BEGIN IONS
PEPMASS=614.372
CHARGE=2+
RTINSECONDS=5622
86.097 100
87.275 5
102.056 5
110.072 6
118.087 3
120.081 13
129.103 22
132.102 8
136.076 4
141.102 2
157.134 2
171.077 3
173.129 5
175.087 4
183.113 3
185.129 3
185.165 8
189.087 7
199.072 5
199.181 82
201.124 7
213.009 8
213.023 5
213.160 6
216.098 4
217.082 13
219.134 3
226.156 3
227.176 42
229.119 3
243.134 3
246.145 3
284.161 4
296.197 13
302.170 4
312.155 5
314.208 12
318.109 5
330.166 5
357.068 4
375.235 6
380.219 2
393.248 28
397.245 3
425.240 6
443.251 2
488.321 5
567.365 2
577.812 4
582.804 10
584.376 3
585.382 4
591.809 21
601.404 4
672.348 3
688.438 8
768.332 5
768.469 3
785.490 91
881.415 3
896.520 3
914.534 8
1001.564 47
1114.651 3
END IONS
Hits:
- LLSEPSLLRTV (prob. 0.99)
Mods: none; Molecular formula: C55H98N14O17; Monoisotopic mass: 1226.7234 Da; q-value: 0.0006; Precursor neutral mass: 1226.729 Da
Annotation: 86.097 (imm L/I); 785.490 (y7); 199.181 (a2); 1001.564 (y9); 227.176 (b2); 393.248 (y7²⁺); 296.197 (b3-H2O); 217.082 (int(SE)); 314.208 (b3); 688.438 (y6); 914.534 (y8); 189.087 (int(SE-CO)); 201.124 (y2-H2O); 375.235 (y3); 425.240 (b4-H2O); 330.166 (int(LSE)); 312.155 (int(LSE-H2O)); 102.056 (imm E); 488.321 (y4); 199.072 (int(SE-H2O)); 601.404 (y5); 1114.651 (y10); 896.520 (y8-H2O); 219.134 (y2); 584.376 (y5-NH3); 768.469 (y7-NH3); 118.087 (y1); 443.251 (b4); 567.365 (int(PSLLR))

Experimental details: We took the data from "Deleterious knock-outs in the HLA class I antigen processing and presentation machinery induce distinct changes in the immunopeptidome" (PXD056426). Taxonomy: Homo sapiens. Sample conditions: strain: HAP1; material: cultured cells; extract: HLA class I immunopeptides (W6/32 immunoprecipitation). Protease digestion: not performed. Peptides were fragmented with HCD and the spectra were recorded on Q Exactive HF.